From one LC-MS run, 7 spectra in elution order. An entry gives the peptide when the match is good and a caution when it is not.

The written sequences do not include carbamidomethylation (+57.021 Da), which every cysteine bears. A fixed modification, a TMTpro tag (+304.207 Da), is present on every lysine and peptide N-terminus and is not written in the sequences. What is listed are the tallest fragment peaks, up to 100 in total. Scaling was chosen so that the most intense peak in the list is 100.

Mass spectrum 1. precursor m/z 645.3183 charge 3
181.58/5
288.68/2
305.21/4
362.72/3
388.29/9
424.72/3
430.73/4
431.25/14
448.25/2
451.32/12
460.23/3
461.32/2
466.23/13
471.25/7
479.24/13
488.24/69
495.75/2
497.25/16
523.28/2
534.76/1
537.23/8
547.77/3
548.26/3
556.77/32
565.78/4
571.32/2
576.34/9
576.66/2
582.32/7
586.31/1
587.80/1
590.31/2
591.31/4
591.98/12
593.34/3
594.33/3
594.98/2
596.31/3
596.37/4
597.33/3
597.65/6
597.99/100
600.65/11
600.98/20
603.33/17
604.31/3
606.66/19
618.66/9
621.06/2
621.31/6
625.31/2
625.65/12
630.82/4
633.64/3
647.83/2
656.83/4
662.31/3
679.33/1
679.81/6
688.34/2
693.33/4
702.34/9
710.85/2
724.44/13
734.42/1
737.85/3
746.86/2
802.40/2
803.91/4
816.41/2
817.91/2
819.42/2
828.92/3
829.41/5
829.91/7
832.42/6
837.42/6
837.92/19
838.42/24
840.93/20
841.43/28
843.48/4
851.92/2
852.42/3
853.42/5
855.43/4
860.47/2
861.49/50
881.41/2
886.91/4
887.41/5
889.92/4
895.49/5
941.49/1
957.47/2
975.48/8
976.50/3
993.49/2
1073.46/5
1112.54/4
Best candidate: RDNTS(ph)DHICK
Assignment confidence: highly likely
Competing matches: RDNT(ph)SDHICK (less likely)
Elemental formula: C64[13C]14H131N20[15N]4O28PS | Monoisotopic mass: 1932.9374 Da | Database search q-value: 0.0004
Fragment assignments for the leading candidate: 288.68 (b2²⁺) | 305.21 (tag ion) | 362.72 (y3²⁺) | 430.73 (b5-H3PO4²⁺) | 431.25 (y4²⁺) | 451.32 (y1) | 461.32 (b1) | 488.24 (b6-H3PO4²⁺) | 523.28 (y6-H3PO4²⁺) | 537.23 (b6²⁺) | 556.77 (b7-H3PO4²⁺) | 576.34 (b2) | 593.34 (y2-H2O) | 594.33 (y2-NH3) | 630.82 (y8-H3PO4²⁺) | 662.31 (b8²⁺) | 679.81 (y8²⁺) | 688.34 (y9-H3PO4²⁺) | 693.33 (b9-H3PO4²⁺) | 724.44 (y3) | 843.48 (y4-H2O) | 861.49 (y4) | 975.48 (b6-H3PO4) | 1073.46 (b6) | 1112.54 (b7-H3PO4)

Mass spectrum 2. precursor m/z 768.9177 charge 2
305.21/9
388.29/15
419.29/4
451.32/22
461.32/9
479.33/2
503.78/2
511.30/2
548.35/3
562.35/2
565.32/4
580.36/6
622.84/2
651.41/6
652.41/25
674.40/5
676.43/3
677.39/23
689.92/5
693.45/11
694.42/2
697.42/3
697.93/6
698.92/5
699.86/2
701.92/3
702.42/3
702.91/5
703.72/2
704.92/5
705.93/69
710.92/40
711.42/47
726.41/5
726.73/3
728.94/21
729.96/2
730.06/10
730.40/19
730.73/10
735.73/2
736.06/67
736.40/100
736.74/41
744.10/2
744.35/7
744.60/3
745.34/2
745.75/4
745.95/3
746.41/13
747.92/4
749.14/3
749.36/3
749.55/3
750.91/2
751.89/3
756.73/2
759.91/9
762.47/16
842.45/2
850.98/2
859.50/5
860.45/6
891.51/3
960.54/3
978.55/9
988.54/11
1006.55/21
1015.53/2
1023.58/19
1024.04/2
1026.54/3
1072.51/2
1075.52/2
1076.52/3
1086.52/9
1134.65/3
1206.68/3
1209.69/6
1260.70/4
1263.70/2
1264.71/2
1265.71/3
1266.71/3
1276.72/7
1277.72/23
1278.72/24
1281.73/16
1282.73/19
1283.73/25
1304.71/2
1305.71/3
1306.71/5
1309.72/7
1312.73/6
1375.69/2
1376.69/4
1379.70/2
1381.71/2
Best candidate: RSES(ph)LEK
Assignment confidence: almost certain
Elemental formula: C50[13C]14H112N13[15N]4O23P | Monoisotopic mass: 1535.8206 Da | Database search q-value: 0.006
Fragment assignments: 305.21 (tag ion) | 451.32 (y1) | 461.32 (b1) | 548.35 (b2) | 562.35 (y2-H2O) | 580.36 (y2) | 677.39 (b3) | 693.45 (y3) | 746.41 (b4-H3PO4) | 759.91 (precursor-H2O²⁺) | 762.47 (y4-H3PO4) | 859.50 (b5-H3PO4) | 860.45 (y4) | 891.51 (y5-H3PO4) | 978.55 (y6-H3PO4) | 988.54 (b6-H3PO4) | 1076.52 (y6) | 1086.52 (b6)

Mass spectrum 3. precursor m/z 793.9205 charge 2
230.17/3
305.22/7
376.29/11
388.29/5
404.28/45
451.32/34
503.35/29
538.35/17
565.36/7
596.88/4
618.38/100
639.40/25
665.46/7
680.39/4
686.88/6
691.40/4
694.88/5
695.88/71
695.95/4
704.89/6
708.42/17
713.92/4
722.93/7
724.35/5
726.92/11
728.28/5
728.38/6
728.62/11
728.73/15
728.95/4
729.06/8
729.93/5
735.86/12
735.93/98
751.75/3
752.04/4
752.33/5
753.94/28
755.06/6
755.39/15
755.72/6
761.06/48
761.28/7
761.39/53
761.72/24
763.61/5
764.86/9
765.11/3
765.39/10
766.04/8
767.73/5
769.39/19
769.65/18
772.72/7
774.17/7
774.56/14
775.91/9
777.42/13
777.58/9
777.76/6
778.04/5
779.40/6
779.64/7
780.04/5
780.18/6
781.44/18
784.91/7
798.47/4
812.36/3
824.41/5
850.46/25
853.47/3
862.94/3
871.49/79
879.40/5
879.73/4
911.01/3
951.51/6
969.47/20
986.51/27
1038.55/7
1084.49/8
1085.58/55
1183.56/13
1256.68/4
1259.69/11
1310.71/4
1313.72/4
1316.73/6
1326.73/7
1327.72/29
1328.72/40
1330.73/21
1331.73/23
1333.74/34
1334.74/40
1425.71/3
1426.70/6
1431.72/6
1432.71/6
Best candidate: VVDYS(ph)TSK
Assignment confidence: almost certain
Elemental formula: C55[13C]14H114N11[15N]4O24P | Monoisotopic mass: 1585.8250 Da | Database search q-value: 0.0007
Fragment assignments: 305.22 (tag ion) | 376.29 (a1) | 404.28 (b1) | 451.32 (y1) | 503.35 (b2) | 538.35 (y2) | 618.38 (b3) | 639.40 (y3) | 708.42 (y4-H3PO4) | 781.44 (b4) | 784.91 (precursor-H2O²⁺) | 850.46 (b5-H3PO4) | 871.49 (y5-H3PO4) | 951.51 (b6-H3PO4) | 969.47 (y5) | 986.51 (y6-H3PO4) | 1038.55 (b7-H3PO4) | 1084.49 (y6) | 1085.58 (y7-H3PO4) | 1183.56 (y7)

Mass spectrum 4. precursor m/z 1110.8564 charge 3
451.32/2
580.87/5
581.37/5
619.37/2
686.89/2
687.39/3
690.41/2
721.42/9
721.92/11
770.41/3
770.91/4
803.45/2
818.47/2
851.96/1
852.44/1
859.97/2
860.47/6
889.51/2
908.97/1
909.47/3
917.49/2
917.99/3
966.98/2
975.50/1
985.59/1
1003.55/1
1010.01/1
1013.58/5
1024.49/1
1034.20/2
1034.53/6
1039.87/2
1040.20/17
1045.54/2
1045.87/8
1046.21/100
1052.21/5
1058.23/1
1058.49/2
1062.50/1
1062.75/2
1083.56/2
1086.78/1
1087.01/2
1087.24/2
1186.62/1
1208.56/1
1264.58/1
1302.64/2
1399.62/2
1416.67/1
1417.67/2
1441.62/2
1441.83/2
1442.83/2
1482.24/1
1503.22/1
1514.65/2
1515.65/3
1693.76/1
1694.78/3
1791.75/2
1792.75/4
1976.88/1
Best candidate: SNIAQANNS(ph)DDNYPS(ph)DYNKK
Assignment confidence: almost certain
Elemental formula: C117[13C]21H217N31[15N]6O53P2 | Monoisotopic mass: 3329.5424 Da | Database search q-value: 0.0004
Fragment assignments: 451.32 (y1) | 580.87 (y4²⁺) | 581.37 (y4²⁺ iso1) | 619.37 (b3) | 690.41 (b4) | 721.42 (y7-H3PO4²⁺) | 721.92 (y7-H3PO4²⁺ iso1) | 770.41 (y7²⁺) | 770.91 (y7²⁺ iso1) | 818.47 (b5) | 859.97 (y9-H3PO4²⁺) | 889.51 (b6) | 908.97 (y9²⁺) | 917.49 (y10-H3PO4²⁺) | 917.99 (y10-H3PO4²⁺ iso1) | 1003.55 (b7) | 1058.49 (y12-H3PO4²⁺) | 1186.62 (b9-H3PO4) | 1399.62 (b10) | 1416.67 (b11-H3PO4) | 1417.67 (b11-H3PO4 iso1) | 1441.83 (y7-H3PO4) | 1442.83 (y7-H3PO4 iso1) | 1514.65 (b11) | 1515.65 (b11 iso1) | 1791.75 (b13) | 1792.75 (b13 iso1)

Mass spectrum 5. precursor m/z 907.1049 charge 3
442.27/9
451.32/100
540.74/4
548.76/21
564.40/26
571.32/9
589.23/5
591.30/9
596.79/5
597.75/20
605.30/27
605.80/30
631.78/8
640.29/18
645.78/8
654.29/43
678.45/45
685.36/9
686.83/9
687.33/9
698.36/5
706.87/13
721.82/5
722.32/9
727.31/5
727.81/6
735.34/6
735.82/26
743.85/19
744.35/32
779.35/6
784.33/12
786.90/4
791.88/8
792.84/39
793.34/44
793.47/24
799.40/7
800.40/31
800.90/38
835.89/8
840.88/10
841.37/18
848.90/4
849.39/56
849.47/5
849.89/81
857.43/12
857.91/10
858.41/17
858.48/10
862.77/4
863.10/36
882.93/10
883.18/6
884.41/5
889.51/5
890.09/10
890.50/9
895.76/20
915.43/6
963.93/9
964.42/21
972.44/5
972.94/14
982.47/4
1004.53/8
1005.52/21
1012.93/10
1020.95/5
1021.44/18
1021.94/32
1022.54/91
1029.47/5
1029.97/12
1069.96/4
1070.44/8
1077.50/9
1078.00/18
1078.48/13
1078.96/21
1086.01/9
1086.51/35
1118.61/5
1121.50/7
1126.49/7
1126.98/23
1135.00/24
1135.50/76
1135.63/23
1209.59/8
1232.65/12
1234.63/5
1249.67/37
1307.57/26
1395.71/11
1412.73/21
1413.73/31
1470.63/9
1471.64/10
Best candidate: HENNS(ph)NNIYNIDNDNIK
Assignment confidence: almost certain
Elemental formula: C99[13C]14H178N29[15N]4O42P | Monoisotopic mass: 2718.2896 Da | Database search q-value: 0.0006
Fragment assignments: 442.27 (b1) | 451.32 (y1) | 548.76 (b7-H3PO4²⁺) | 564.40 (y2) | 571.32 (b2) | 589.23 (b7-NH3²⁺) | 597.75 (b7²⁺) | 605.30 (b8-H3PO4²⁺) | 605.80 (b8-H3PO4²⁺ iso1) | 645.78 (b8-NH3²⁺) | 654.29 (b8²⁺) | 678.45 (y3) | 685.36 (b3) | 686.83 (b9-H3PO4²⁺) | 687.33 (b9-H3PO4²⁺ iso1) | 698.36 (y9-NH3²⁺) | 706.87 (y9²⁺) | 727.31 (b9-NH3²⁺) | 727.81 (b9-NH3²⁺ iso1) | 735.82 (b9²⁺) | 743.85 (b10-H3PO4²⁺) | 744.35 (b10-H3PO4²⁺ iso1) | 784.33 (b10-NH3²⁺) | 792.84 (b10²⁺) | 793.34 (b10²⁺ iso1) | 793.47 (y4) | 799.40 (b4) | 800.40 (b11-H3PO4²⁺) | 800.90 (b11-H3PO4²⁺ iso1) | 840.88 (b11-NH3²⁺) | 841.37 (b11-NH3²⁺ iso1) | 849.39 (b11²⁺) | 849.89 (b11²⁺ iso1) | 857.91 (b12-H3PO4²⁺) | 858.41 (b12-H3PO4²⁺ iso1) | 889.51 (y5-H2O) | 890.50 (y5-NH3) | 963.93 (b13²⁺) | 964.42 (b13²⁺ iso1) | 972.44 (b14-H3PO4²⁺) | 982.47 (b6-H3PO4) | 1004.53 (y6-H2O) | 1005.52 (y6-NH3) | 1012.93 (b14-NH3²⁺) | 1021.44 (b14²⁺) | 1021.94 (b14²⁺ iso1) | 1022.54 (y6) | 1029.47 (b15-H3PO4²⁺) | 1029.97 (b15-H3PO4²⁺ iso1) | 1086.01 (b16-H3PO4²⁺) | 1118.61 (y7-NH3) | 1126.49 (b16-NH3²⁺) | 1135.00 (b16²⁺) | 1135.63 (y7) | 1209.59 (b8-H3PO4) | 1232.65 (y8-NH3) | 1249.67 (y8) | 1307.57 (b8) | 1395.71 (y9-NH3) | 1412.73 (y9) | 1413.73 (y9 iso1) | 1470.63 (b9) | 1471.64 (b9 iso1)

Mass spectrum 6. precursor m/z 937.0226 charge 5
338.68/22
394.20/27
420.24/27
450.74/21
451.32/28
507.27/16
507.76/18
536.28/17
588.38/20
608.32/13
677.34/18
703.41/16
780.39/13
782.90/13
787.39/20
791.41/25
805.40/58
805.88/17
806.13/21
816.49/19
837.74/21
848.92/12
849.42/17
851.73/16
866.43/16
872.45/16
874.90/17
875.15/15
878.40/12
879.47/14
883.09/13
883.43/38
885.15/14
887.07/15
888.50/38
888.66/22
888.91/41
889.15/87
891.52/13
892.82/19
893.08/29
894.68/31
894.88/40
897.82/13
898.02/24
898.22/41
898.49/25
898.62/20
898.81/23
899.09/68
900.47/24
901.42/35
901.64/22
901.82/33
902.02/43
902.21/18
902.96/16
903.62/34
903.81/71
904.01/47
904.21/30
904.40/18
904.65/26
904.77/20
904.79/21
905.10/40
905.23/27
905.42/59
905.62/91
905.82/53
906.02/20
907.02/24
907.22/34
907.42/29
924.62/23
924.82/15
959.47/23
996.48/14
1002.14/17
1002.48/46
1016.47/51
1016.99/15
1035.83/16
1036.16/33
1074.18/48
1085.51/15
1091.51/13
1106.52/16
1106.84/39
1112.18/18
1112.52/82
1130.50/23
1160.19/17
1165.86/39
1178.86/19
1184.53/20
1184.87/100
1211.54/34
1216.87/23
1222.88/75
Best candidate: DSTS(ph)QLNGCDNTEDIHLNNHYTADQM(ox)YNNVIDHK
Assignment confidence: highly likely
Elemental formula: C179[13C]14H297N52[15N]4O73PS2 | Monoisotopic mass: 4680.0780 Da | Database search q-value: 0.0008
Fragment assignments: 420.24 (b1) | 451.32 (y1) | 507.27 (b2) | 588.38 (y2) | 608.32 (b3) | 677.34 (b4-H3PO4) | 703.41 (y3) | 782.90 (y10-NH3²⁺) | 791.41 (y10²⁺) | 805.40 (b5-H3PO4) | 816.49 (y4) | 848.92 (y11²⁺) | 849.42 (y11²⁺ iso1) | 883.09 (y19³⁺) | 883.43 (y19³⁺ iso1) | 1002.14 (y22³⁺) | 1002.48 (y22³⁺ iso1) | 1016.47 (b6) | 1035.83 (y23³⁺) | 1036.16 (y23³⁺ iso1) | 1112.18 (y25³⁺) | 1130.50 (b7) | 1184.53 (y27³⁺)

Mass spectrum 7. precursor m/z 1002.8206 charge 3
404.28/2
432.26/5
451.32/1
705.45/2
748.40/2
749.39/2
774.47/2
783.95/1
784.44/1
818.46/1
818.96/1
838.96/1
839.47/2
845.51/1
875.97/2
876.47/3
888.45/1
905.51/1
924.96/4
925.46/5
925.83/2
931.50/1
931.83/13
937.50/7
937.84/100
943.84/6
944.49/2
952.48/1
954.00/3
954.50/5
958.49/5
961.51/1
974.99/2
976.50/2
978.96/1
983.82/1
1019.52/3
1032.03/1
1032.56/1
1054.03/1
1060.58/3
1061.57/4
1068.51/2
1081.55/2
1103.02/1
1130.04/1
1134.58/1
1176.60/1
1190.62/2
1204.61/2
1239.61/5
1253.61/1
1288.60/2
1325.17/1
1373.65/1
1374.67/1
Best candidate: VSTIS(ph)ACEKS(ph)DVNVTTNGISR
Assignment confidence: more likely than not
Competing matches: VS(ph)TISACEKS(ph)DVNVTTNGISR (less likely)
Fragment assignments for the leading candidate: 404.28 (b1) | 432.26 (y4) | 705.45 (b4) | 748.40 (y7) | 774.47 (b5-H3PO4) | 783.95 (b9-H3PO4²⁺) | 784.44 (b9-H3PO4²⁺ iso1) | 838.96 (y13-H3PO4²⁺) | 839.47 (y13-H3PO4²⁺ iso1) | 845.51 (b6-H3PO4) | 924.96 (b11-H3PO4²⁺) | 925.46 (b11-H3PO4²⁺ iso1) | 952.48 (y14²⁺) | 961.51 (y9) | 1060.58 (y10) | 1061.57 (y10 iso1) | 1130.04 (b14²⁺) | 1134.58 (b8-H3PO4)

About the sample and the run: Source species: Plasmodium falciparum 3D7. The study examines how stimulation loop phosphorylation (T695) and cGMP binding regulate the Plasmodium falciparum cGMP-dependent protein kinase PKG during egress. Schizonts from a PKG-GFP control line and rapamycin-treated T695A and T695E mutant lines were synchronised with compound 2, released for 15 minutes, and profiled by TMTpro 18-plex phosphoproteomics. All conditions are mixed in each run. Sample conditions: strain: 3D7; material: schizonts; treatment: compound 2 for 2 h then washout for 15 min; extract: phosphopeptides (SMOAC TiO2 and Fe-NTA), high pH reversed-phase fraction; tmt mix: PKG-GFP control, pkg T695A and pkg T695E lines (rapamycin treated), 3 biological x 2 technical replicates; fraction: 4. Protease used: trypsin. Recorded with CID fragmentation (instrument: Orbitrap Eclipse).